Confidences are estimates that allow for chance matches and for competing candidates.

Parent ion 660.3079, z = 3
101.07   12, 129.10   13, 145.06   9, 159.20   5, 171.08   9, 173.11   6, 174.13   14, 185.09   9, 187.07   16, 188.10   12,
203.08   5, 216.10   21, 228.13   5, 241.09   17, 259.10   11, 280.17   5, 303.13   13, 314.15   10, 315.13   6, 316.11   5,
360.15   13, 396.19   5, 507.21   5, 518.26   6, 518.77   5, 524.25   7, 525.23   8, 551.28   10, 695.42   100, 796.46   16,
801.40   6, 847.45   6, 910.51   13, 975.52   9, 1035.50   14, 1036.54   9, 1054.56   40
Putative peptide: ADEAMEPSLPFHENVHR
Certainty: 0.60
Precursor neutral mass: 1977.902 Da
Peaks accounted for: b(2)+ (187.07) | b(3)+ (316.11) | y(8)++ (518.26) | y(8)+ (1035.50)

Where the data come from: The sample is from Bacillus subtilis subsp. subtilis str. 168. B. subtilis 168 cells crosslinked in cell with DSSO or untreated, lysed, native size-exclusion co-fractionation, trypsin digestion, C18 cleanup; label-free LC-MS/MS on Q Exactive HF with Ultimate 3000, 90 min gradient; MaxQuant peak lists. Protein cleavage by trypsin.